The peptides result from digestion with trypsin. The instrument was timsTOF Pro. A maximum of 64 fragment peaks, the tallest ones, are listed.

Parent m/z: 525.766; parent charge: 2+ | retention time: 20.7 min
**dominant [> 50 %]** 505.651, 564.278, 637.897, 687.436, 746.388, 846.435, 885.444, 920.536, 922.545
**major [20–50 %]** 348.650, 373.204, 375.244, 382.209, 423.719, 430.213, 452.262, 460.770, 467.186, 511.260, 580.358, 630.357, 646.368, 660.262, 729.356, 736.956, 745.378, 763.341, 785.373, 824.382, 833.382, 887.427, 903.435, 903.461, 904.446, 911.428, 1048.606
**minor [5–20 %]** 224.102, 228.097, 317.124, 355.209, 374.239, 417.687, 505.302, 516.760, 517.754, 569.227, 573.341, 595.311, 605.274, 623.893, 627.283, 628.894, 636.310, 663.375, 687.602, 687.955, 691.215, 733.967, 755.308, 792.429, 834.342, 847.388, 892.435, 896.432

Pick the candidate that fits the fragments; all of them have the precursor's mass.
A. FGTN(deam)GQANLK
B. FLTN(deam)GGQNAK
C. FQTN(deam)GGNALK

Best fit: A
Matched fragment ions of the b and y series: 7 for A, 2 for B and 1 for C.

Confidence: almost certain
Peak assignments: [(885.444, "y9-H2O"), (846.435, "y8"), (423.719, "y8^2"), (745.378, "y7"), (903.461, "y9"), (630.357, "y6"), (660.262, "b7-NH3"), (516.760, "precursor-H2O^2"), (573.341, "y5"), (374.239, "y3")]